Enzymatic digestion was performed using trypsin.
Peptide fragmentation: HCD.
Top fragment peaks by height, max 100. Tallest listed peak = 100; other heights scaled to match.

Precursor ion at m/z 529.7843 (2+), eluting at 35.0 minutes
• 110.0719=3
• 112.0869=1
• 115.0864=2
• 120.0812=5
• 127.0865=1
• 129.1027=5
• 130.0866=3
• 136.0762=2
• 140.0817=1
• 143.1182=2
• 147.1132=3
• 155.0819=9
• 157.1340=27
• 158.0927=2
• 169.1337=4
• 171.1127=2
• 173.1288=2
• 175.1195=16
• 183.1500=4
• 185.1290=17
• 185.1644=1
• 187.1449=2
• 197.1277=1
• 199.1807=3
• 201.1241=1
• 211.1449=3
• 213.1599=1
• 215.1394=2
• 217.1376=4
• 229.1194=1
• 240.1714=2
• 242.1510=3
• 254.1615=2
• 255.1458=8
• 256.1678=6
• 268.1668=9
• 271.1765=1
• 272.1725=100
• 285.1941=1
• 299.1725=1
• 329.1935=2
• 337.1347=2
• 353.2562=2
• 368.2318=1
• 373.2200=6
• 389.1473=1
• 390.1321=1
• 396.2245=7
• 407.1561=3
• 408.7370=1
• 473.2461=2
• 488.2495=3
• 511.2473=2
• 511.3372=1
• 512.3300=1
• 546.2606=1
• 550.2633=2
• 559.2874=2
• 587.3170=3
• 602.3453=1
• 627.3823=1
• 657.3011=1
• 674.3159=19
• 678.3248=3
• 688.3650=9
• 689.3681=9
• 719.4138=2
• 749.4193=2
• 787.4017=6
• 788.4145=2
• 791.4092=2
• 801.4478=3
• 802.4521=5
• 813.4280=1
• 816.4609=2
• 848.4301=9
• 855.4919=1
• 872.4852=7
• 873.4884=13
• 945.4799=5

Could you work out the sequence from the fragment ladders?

Since the precursor at m/z 529.7843 has charge 2+, its neutral mass is 1057.554 Da.

y series | from C-terminus | start H2O + H+ (19.018):
y1 175.1195: +156.1017 = R
y2 272.1725: +97.0530 = P
y4 550.2633: +278.0908 = a gap that may be D + Y, or F + M, or M + M(+15.99) (this step gives no order)
y5 678.3248: +128.0615 = Q
y6 791.4092: +113.0844 = L/I
y7 848.4301: +57.0209 = G
y8 945.4799: +97.0498 = P
The last y ion falls 113.08 short of MH+, which corresponds to L/I

From a start of one proton (1.007), the b ions read from the N-terminal end:
b2 211.1449: +210.1376 = a gap that may be L/I + P (this step gives no order)
b3 268.1668: +57.0219 = G
b? 787.4017: +519.2349 = an unassigned stretch
From the last b ion up to MH+ less water: 253.15 = a gap that may be P + R (this step gives no order)

Putting the steps together: LPGLQ[278.0908 Da]PR. This is not a full sequence. Each L may be isoleucine.

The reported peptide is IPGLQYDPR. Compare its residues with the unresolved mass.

The gap of 278.0908 is YD, calculated 278.090.
Whole peptide: calculated 1057.556 Da, measured 1057.554.

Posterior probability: 99%
Fragment ions: immonium R-NH3 112.0869; PG-CO internal 127.0865; immonium Y 136.0762; GL-CO internal 143.1182; PG internal 155.0819; y1-NH3 158.0927; GL internal 171.1127; y1 175.1195; a2 183.1500; b2 211.1449; a3 240.1714; LQ internal 242.1510; y2-H2O 254.1615; y2-NH3 255.1458; b3 268.1668; y2 272.1725; GLQ internal 299.1725; PGLQ internal 396.2245; QYD internal 407.1561; y8^2+ 473.2461; y4 550.2633; PGLQY internal 559.2874; PGLQYD internal 674.3159; y5 678.3248; b7 787.4017; y6 791.4092; y7 848.4301; y8 945.4799
Looks chimeric with: AIALTVDTPR, charge 2, m/z 528.80; its peaks: b2 185.1290; b3 256.1678; y3 373.2200; y4 488.2495; y5 587.3170; y6 688.3650; y7 801.4478; y8 872.4852